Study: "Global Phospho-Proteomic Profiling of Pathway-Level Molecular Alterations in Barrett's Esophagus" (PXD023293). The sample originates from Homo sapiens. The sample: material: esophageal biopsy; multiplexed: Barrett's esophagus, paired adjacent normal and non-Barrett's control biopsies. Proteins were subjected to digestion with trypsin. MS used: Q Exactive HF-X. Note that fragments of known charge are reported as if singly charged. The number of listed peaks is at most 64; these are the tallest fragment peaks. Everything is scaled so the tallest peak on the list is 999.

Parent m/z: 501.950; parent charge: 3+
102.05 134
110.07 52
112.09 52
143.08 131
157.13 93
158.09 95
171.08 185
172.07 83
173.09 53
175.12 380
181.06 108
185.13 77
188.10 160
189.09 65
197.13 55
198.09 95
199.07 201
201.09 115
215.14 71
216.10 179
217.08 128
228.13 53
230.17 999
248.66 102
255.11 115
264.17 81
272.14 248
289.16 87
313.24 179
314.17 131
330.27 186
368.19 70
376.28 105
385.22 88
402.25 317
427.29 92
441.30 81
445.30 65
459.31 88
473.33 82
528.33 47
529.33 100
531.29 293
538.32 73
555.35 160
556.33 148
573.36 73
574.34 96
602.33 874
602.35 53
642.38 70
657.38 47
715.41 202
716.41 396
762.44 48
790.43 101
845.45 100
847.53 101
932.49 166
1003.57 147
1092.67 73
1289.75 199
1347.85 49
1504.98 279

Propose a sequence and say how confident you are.
#1 NTK[TMT6plex]SEIAELNR | 0.99

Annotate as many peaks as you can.
immonium E: 102.05
immonium R-NH3: 112.09
y(1)-NH3: 158.09
y(1): 175.12
a(2): 188.10
b(2)-H2O: 198.09
b(2)-NH3: 199.07
b(2): 216.10
cleaved tag: 230.17
y(2)-NH3: 272.14
y(2): 289.16
int(EIA): 314.17
y(3)-NH3: 385.22
y(3): 402.25
y(4): 531.29
b(3)-H2O: 555.35
b(3)-NH3: 556.33
b(3): 573.36
int(K[TMT6plex]SE): 574.34
y(5): 602.33
b(4)-H2O: 642.38
y(6): 715.41

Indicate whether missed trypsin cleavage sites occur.
Uncut after K3; total 1.

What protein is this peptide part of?
Keratin, type II cytoskeletal 4 (KRT4, P19013), residues 350 to 360.

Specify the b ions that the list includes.
b2 and b3.

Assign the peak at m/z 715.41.
Ion y(6) is the peak at m/z 715.41: the last 6 residues (IAELNR), charge 1+.